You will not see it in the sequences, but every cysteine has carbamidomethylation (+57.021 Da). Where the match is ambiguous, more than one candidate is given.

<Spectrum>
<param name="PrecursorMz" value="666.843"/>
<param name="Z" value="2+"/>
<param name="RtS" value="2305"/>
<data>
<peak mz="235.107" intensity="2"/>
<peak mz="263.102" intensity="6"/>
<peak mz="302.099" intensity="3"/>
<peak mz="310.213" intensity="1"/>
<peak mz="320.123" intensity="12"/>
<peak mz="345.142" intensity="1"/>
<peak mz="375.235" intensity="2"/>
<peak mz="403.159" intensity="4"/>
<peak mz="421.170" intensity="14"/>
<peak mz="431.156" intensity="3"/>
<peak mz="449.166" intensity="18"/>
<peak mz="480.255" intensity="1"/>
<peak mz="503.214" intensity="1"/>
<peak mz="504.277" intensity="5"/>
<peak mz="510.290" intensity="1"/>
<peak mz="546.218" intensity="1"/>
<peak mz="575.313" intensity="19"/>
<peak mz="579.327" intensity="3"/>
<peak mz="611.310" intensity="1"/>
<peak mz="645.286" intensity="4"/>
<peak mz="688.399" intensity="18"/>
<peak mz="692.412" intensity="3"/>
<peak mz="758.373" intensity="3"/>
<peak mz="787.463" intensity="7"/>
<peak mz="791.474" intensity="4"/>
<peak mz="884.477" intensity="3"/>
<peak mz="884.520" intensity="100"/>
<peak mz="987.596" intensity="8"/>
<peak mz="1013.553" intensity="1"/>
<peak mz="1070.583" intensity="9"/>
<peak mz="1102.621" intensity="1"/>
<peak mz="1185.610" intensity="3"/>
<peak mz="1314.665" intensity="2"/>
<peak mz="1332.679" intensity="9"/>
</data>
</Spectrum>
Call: FDGEPVIAEISR (99%)
Modified residues: none; Molecular formula: C59H93N15O20; Explained intensity: 88%; Backbone bonds with an ion: 9 of 11; Source protein: Small ribosomal subunit protein uS8 (rpsH, B8H4E8); Peptide ends: one end was not made by the enzyme; Order not fixed by the main ion series: I10-R12
Fragment annotation: a2 (235.107), b2 (263.102), DGE internal (302.099), PVI internal (310.213), b3 (320.123), y3 (375.235), a4 (421.170), b4-H2O (431.156), b4 (449.166), y4 (504.277), PVIAE internal (510.290), b5 (546.218), y5 (575.313), b6 (645.286), y6 (688.399), b7 (758.373), y7 (787.463), y8 (884.520), y9 (1013.553), y10 (1070.583), y11 (1185.610), precursor (1332.679)

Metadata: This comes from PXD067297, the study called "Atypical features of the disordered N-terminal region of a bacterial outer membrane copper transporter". Organism of origin: Caulobacter vibrioides NA1000. The sample: strain: NA1000; medium: PYE. The proteins had been digested by trypsin. Instrument used: timsTOF Pro.